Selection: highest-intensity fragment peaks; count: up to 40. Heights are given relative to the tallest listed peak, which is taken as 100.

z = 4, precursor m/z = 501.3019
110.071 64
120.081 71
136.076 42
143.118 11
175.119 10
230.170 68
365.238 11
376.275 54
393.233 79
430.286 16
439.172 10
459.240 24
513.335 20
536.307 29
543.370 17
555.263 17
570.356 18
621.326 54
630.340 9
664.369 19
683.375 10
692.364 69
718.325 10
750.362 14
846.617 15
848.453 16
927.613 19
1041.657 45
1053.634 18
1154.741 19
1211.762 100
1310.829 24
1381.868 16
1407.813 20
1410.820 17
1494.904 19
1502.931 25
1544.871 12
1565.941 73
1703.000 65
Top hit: [+229.1629]-YPMAVGLNK[+229.1629]GHK[+229.1629] (0.99)
Theoretical neutral mass: 2001.1802 Da; Explained intensity: 59%; Cleavages seen: 10 of 11; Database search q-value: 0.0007; Protein match: Large ribosomal subunit protein eL36 (RPL36, Q9Y3U8); Species: Homo sapiens; Precursor neutral mass: 2001.178 Da
Assigned peaks:
110.071: imm H
136.076: imm Y
230.170: tag ion
365.238: a1
376.275: y1
393.233: b1
513.335: y2
570.356: y3
621.326: b3
664.369: a4
692.364: b4
848.453: b6
927.613: y4
1041.657: y5
1154.741: y6
1211.762: y7
1310.829: y8
1381.868: y9

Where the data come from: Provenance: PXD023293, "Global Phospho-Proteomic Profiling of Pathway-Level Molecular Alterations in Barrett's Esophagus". The sample is from Homo sapiens. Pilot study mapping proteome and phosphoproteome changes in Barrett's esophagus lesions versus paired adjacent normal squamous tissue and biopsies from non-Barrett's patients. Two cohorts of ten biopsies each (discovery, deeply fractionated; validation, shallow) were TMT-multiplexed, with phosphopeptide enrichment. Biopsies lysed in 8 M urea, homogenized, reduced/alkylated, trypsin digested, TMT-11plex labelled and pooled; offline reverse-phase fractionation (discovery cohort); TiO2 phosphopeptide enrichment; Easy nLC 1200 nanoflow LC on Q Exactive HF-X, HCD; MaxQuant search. The digestion used trypsin. Note that the instrument was Q Exactive HF-X. Note that fragments of known charge are reported as if singly charged.